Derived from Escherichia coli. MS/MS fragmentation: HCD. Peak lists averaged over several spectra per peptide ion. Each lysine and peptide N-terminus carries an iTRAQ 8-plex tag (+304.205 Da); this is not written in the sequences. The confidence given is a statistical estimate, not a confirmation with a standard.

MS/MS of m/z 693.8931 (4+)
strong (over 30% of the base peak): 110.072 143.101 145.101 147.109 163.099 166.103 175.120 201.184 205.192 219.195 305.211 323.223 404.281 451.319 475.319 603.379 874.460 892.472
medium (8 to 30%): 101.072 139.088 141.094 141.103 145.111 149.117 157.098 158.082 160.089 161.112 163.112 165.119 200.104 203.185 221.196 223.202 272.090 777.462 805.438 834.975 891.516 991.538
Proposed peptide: VAQSDSVIN(+0.98)GLKEENQK (prob. 0.98)
Formula: C98[13C]21H202N31[15N]3O40
Backbone bonds with an ion: 9 of 16
Organism: Escherichia coli
Interpreted peaks:
451.319,y1
777.462,y8^2
834.975,y9^2
891.516,y10^2
404.281,b1
475.319,b2
603.379,b3
805.438,b5
892.472,b6
991.538,b7
874.460,b6-H2O
101.072,Imm-Q
305.211,cleaved tag